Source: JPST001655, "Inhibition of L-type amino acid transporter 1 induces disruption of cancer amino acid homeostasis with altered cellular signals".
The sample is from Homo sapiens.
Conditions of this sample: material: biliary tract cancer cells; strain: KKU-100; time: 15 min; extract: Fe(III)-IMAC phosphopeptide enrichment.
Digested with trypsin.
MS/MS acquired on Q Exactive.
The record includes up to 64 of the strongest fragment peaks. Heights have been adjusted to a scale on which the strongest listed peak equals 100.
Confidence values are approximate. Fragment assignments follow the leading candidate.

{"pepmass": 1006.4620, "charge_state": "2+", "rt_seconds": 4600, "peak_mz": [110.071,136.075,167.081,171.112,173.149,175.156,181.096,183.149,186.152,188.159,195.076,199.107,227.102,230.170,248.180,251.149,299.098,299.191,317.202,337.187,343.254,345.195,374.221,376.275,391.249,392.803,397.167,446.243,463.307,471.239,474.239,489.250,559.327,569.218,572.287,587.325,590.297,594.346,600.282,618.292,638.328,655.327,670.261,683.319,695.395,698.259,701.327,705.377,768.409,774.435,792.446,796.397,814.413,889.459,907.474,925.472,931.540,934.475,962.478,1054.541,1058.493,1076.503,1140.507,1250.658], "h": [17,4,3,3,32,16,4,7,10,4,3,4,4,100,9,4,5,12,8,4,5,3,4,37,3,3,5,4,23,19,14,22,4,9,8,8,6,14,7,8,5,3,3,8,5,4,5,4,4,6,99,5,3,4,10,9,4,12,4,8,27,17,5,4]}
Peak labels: 376.275 y1+ +K[+229.1629], 463.307 y2+ +S, 594.346 y3+ +M, 695.395 y4+ +T, 792.446 y5+ +P, 907.474 y6+ +D, 1054.541 y7+ +F, 397.167 b1+ +[+229.1629]-S[+79.9663], 569.218 b3+ +GD, 698.259 b4+ +E, 774.435 y5-H2O+, 889.459 y6-H2O+, 1250.658 y9-CH4SO+, 471.239 b3-H3PO4+, 600.282 b4-H3PO4+, 670.261 a4+, 230.170 tag ion
First choice: [+229.1629]-S[+79.9663]GDEM[+15.9949]IFDPTMSK[+229.1629]
Confidence in the match: very high, 99%
Chemical formula: C77[13C]8H137N16[15N]2O31PS2
Monoisotopic mass: 2010.9085 Da
Intensity explained: 50%
Cleavages seen: 10 of 12
Source protein: Eukaryotic translation initiation factor 2 subunit 2 (EIF2S2, P20042)
Protein positions: 2-14
Organism: Homo sapiens